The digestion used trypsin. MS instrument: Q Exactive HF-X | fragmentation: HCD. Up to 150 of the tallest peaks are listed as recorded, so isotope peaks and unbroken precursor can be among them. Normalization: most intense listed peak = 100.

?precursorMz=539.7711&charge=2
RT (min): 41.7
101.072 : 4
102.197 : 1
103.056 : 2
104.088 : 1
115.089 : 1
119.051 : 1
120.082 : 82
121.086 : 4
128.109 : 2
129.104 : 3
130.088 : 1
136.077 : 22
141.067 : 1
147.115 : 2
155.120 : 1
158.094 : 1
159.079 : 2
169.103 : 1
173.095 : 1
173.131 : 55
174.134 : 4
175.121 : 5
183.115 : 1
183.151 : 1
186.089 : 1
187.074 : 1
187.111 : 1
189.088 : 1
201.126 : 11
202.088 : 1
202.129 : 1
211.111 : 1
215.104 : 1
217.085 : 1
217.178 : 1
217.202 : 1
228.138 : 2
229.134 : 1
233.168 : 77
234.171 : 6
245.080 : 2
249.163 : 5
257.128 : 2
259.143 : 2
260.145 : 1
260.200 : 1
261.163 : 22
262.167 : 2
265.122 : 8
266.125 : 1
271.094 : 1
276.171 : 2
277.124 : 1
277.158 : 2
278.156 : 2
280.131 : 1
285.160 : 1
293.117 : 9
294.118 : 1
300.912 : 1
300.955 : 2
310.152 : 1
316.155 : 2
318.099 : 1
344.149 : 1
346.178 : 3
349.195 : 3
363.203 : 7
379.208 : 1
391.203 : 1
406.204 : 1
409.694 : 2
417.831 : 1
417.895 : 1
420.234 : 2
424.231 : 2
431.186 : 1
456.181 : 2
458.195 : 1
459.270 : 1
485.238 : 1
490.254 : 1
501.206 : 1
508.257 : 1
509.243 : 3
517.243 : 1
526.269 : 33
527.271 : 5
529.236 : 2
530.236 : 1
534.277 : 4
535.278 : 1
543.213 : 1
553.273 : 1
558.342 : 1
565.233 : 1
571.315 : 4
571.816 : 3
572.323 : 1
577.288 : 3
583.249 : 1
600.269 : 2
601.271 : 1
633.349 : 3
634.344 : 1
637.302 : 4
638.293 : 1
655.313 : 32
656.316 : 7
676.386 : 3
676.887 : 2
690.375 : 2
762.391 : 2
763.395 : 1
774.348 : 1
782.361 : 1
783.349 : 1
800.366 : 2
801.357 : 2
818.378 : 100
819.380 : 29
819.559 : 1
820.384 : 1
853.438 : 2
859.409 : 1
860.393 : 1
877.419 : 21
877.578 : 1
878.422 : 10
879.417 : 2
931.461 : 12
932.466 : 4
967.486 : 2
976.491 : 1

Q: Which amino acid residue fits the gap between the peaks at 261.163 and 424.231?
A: Spacing 163.068 -> tyrosine (Y), residue mass 163.063.

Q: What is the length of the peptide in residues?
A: A total of 8 residues.

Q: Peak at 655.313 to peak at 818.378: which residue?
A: The gap is 163.065, which matches tyrosine (Y), residue mass 163.063.

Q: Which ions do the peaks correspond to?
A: 175.121 = y1, 276.171 = y2, 363.203 = y3, 526.269 = y4, 655.313 = y5, 818.378 = y6, 409.694 = y6²⁺, 931.461 = y7, 261.163 = b2, 424.231 = b3, 553.273 = b4, 158.094 = y1-NH3, 259.143 = y2-NH3, 346.178 = y3-NH3, 508.257 = y4-H2O, 509.243 = y4-NH3, 637.302 = y5-H2O, 800.366 = y6-H2O, 801.357 = y6-NH3, 233.168 = a2, 189.088 = internal ST, 249.163 = internal LY-CO, 265.122 = internal YE-CO, 277.158 = internal LY, 293.117 = internal YE, 406.204 = internal LYE, 456.181 = internal YEY, 543.213 = internal YEYS, 120.082 = immonium F, 136.077 = immonium Y, 121.086 = immonium F isotope, 234.171 = a2 isotope, 260.145 = y2-NH3 isotope, 262.167 = b2 isotope, 266.125 = internal YE-CO isotope, 294.118 = internal YE isotope, 527.271 = y4 isotope, 656.316 = y5 isotope, 819.380 = y6 isotope, 820.384 = y6 2nd isotope, 932.466 = y7 isotope

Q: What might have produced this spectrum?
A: FLYEYSTR - 99%

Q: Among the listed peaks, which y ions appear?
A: y1, y2, y3, y4, y5, y6 and y7.